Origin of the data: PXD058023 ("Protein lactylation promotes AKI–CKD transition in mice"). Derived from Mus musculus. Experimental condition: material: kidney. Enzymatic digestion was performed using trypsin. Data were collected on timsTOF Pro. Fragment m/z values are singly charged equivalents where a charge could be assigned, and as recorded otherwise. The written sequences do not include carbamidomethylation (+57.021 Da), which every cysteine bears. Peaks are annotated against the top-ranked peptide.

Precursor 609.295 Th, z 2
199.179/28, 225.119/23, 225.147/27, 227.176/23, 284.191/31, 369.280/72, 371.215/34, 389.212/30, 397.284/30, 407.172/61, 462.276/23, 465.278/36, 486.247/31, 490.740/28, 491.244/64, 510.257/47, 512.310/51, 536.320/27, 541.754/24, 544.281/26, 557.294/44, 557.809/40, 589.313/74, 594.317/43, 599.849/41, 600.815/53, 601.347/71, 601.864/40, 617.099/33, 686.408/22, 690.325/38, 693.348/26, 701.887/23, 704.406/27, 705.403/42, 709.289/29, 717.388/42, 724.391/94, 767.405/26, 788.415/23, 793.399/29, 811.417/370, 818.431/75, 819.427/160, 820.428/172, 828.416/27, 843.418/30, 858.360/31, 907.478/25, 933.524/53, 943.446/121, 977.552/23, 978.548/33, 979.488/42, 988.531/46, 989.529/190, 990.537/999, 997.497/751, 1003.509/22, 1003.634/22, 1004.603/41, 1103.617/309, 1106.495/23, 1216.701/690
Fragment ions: 510.257 [y4] | 724.391 [y5 +K(+86.04)] | 811.417 [y6 +S] | 997.497 [y7 +W] | 407.172 [b3 +GYW] | 793.399 [y6-H2O] | 979.488 [y7-H2O] | 490.740 [y7-NH3++] | 690.325 [b5-H2O]
Putative peptide: GYWSK(+86.04)FTDK
Certainty: 90%
Chemical formula: C58H80N12O17
Calculated mass: 1216.5764 Da
Intensity explained: 25%
Cleavages seen: 4 of 8
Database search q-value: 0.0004
Protein match: Apolipoprotein C-III (Apoc3, P33622)
Organism: Mus musculus
Neutral mass: 1216.575 Da